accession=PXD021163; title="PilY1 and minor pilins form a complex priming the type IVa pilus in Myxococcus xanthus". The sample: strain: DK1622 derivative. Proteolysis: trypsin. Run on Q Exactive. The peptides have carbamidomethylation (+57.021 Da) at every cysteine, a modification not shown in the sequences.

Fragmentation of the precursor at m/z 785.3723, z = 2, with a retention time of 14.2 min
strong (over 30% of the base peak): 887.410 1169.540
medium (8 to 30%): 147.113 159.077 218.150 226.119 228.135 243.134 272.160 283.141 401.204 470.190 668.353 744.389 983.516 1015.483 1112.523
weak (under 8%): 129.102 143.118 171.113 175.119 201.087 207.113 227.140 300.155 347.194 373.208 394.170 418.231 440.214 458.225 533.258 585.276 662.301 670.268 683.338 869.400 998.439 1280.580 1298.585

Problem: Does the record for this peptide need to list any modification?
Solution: No reportable modification.

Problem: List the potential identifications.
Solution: TGLEGPQPQEDAEAK (prob. 99%)

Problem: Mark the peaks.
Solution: 147.113 y1; 218.150 y2; 347.194 y3; 418.231 y4; 533.258 y5; 662.301 y6; 887.410 y8; 1112.523 y10; 1169.540 y11; 585.276 y11^2; 1298.585 y12; 159.077 b2; 272.160 b3; 401.204 b4; 458.225 b5; 683.338 b7; 129.102 y1-H2O; 869.400 y8-H2O; 998.439 y9-NH3; 1280.580 y12-H2O; 440.214 b5-H2O; 373.208 a4; 143.118 internal-GL-CO; 171.113 internal-GL; 201.087 internal-AE; 226.119 internal-PQ; 243.134 internal-LE; 283.141 internal-GPQ; 300.155 internal-GLE; 470.190 internal-PQED; 670.268 internal-PQEDAE

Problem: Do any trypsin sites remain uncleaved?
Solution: No missed cleavages.

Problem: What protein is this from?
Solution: Glutamine synthetase (glnA, Q1DDV0), residues 390 to 404.

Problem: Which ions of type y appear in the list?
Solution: y1, y2, y3, y4, y5, y6, y8, y10, y11 and y12.

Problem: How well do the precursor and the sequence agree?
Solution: -1.1 ppm, based on a calculated m/z of 785.3732.